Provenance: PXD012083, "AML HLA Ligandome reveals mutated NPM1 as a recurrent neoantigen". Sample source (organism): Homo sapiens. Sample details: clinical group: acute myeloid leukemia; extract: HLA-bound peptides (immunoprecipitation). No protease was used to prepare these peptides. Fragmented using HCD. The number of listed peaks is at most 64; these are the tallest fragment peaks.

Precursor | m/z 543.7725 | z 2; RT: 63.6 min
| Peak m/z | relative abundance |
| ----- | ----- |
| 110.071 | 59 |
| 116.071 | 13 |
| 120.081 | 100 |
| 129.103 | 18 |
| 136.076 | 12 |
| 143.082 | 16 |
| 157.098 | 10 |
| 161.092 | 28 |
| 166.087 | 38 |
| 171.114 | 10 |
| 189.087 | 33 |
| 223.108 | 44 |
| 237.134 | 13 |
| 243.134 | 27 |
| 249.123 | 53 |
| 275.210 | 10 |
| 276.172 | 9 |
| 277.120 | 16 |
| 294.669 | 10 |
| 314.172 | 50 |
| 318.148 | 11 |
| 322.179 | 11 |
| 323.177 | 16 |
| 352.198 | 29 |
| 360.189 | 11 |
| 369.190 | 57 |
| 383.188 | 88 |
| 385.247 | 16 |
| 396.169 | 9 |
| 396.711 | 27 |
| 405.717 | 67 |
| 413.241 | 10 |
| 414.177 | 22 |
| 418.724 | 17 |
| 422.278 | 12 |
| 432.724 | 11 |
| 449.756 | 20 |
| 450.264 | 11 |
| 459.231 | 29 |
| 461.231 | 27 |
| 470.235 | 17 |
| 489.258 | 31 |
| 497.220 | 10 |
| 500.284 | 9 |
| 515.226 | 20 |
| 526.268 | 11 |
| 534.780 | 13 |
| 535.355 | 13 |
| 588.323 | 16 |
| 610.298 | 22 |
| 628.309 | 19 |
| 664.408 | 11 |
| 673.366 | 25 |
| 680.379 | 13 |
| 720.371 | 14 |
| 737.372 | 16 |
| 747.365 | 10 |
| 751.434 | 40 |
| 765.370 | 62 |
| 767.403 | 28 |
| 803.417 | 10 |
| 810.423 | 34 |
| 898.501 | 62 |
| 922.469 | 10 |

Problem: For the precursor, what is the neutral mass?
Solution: Taking the proton mass 1.00728 off the m/z and then multiplying by 2 gives 1085.530 Da.

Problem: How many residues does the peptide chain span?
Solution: 9 residues in total.

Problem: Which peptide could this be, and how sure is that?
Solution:
1. FEHTIHVGF, probability 99%

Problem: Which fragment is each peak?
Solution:
* 120.081 = imm F
* 383.188 = b6(2+)
* 405.717 = y7(2+)
* 765.370 = b6
* 110.071 = imm H
* 249.123 = a2
* 223.108 = y2
* 166.087 = y1
* 810.423 = y7
* 489.258 = int(HTIH)
* 352.198 = int(HTI)
* 459.231 = y4
* 461.231 = b8(2+)
* 396.711 = y7-H2O(2+)
* 673.366 = y6
* 610.298 = b5-H2O
* 414.177 = b3
* 515.226 = b4
* 628.309 = b5
* 129.103 = int(VG-CO)
* 470.235 = y8(2+)
* 277.120 = b2
* 737.372 = a6
* 237.134 = int(HV)
* 322.179 = y3
* 432.724 = b7(2+)
* 747.365 = b6-H2O
* 157.098 = int(VG)
* 497.220 = b4-H2O
* 396.169 = b3-H2O
Looks chimeric with: STFSEIFKK (2+), giving b2 189.087, y2 275.210, y3 422.278, y5 664.408, y6 751.434, y7 898.501